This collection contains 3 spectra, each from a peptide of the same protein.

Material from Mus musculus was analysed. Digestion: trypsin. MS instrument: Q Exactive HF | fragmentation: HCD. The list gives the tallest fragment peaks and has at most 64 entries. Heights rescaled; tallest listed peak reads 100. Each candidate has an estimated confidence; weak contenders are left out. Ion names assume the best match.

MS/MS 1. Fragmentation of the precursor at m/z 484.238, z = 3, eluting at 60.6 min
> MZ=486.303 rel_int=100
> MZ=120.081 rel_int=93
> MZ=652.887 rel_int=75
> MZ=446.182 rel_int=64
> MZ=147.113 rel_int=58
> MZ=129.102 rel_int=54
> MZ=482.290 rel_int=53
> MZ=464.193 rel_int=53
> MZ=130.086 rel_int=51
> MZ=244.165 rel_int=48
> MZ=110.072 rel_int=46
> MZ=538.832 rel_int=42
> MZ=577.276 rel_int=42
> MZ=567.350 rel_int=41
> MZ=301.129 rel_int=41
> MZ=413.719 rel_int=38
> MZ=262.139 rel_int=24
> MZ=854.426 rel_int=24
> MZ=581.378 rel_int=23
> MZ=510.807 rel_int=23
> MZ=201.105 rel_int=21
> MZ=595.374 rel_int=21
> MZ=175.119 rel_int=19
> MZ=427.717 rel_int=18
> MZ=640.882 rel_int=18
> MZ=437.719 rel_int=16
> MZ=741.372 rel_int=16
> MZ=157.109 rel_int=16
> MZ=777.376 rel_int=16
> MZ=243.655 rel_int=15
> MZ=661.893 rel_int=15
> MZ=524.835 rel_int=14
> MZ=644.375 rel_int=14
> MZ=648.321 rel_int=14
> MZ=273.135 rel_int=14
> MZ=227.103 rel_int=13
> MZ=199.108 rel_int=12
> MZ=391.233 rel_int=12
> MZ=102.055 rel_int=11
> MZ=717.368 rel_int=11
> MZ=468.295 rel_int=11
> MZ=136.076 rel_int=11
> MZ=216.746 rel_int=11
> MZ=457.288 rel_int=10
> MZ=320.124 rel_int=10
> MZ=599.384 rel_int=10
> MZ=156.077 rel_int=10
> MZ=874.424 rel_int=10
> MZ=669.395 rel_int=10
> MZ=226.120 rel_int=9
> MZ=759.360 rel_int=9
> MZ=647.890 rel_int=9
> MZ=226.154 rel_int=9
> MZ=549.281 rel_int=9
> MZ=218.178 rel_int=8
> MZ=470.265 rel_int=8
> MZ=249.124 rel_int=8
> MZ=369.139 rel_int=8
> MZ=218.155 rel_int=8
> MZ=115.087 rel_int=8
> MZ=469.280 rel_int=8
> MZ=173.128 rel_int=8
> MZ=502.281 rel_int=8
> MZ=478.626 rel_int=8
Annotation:
147.113 y1 +K
244.165 y2 +P
391.233 y3 +F
777.376 y6 +EEQ
874.424 y7 +P
437.719 y7(2+)
301.129 b2 +HY
464.193 b3 +Y
577.276 b4 +L
129.102 y1-H2O
130.086 y1-NH3
226.154 y2-H2O
759.360 y6-H2O
648.321 y10-H2O(2+)
446.182 b3-H2O
273.135 a2
549.281 a4
102.055 immonium E
110.072 immonium H
120.081 immonium F
136.076 immonium Y
First choice: HYYLPEEQFPK, very strong

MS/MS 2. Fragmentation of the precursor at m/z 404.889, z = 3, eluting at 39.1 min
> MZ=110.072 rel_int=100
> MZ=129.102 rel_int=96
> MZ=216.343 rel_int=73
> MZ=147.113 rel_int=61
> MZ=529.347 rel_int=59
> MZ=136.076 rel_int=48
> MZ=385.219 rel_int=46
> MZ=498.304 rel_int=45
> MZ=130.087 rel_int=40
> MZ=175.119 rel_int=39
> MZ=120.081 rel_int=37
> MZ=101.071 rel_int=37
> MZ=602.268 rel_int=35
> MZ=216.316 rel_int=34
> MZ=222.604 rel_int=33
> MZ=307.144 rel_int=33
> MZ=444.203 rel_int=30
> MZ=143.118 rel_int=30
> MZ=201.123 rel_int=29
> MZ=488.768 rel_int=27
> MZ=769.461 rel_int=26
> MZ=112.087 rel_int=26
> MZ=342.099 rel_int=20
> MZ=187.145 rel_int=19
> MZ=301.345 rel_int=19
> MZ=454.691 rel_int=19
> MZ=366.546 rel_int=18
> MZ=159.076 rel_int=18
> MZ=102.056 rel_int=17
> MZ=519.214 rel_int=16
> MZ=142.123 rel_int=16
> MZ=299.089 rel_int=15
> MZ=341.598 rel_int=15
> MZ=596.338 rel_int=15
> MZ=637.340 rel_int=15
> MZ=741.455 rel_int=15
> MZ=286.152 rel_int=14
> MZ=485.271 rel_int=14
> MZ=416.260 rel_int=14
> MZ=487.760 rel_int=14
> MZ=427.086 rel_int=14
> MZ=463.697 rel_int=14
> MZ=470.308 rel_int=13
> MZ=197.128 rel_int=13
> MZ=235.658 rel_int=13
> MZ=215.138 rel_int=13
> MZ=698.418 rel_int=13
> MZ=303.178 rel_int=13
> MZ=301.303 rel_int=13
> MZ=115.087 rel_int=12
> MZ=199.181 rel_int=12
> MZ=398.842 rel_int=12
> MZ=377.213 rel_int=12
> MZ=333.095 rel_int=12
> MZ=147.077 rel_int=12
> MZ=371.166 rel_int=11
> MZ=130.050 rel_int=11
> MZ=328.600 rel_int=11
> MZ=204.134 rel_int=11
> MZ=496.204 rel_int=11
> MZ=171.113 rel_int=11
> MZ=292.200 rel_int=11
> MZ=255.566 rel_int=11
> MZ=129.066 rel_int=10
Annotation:
147.113 y1 +K
307.144 y3 +GC
444.203 y4 +H
222.604 y4(2+)
602.268 y6 +SA
366.546 y10(3+)
385.219 b3 +DLR
498.304 b4 +I
698.418 b6 +IS
769.461 b7 +A
129.102 y1-H2O
130.087 y1-NH3
201.123 a2
470.308 a4
110.072 immonium H
112.087 immonium R-NH3
First choice: DLRIISAHGCK, very strong

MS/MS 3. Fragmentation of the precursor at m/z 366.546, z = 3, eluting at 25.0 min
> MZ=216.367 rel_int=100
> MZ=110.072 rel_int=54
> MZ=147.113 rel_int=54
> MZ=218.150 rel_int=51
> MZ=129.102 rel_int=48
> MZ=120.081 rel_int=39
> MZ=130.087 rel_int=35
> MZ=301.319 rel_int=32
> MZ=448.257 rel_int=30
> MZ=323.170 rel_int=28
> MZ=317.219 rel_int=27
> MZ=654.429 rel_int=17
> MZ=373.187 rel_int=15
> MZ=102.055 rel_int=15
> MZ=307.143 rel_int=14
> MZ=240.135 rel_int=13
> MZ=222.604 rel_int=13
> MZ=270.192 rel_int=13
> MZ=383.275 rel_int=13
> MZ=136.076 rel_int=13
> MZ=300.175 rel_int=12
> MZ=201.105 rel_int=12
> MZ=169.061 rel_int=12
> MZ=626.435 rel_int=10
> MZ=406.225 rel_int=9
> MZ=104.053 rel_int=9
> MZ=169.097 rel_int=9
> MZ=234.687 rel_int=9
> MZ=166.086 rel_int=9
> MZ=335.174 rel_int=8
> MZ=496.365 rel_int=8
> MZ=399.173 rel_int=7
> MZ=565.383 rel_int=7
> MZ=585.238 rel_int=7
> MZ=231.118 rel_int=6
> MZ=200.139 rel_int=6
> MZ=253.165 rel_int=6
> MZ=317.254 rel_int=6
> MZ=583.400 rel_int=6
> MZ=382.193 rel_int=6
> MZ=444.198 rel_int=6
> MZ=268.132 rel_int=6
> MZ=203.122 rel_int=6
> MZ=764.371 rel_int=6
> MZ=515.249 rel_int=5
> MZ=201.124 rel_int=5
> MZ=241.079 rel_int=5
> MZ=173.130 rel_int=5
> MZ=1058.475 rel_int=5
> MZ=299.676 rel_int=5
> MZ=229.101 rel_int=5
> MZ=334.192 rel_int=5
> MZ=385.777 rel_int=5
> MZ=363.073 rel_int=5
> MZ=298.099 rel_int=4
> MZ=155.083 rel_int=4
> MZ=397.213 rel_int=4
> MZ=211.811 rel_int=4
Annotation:
147.113 y1 +K
307.143 y3 +GC
444.198 y4 +H
222.604 y4(2+)
270.192 b2 +LR
383.275 b3 +I
496.365 b4 +I
583.400 b5 +S
654.429 b6 +A
129.102 y1-H2O
130.087 y1-NH3
585.238 y6-NH3
253.165 b2-NH3
565.383 b5-H2O
626.435 a6
298.099 int. HGC
110.072 immonium H
First choice: LRIISAHGCK, very strong

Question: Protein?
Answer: Sodium/potassium-transporting ATPase subunit alpha-3 (Atp1a3, Q6PIC6).

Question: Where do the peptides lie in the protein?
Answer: DLRIISAHGCK (192-202), LRIISAHGCK (193-202), HYYLPEEQFPK (547-557).

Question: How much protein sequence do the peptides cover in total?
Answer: 22 of 1013 residues (2%).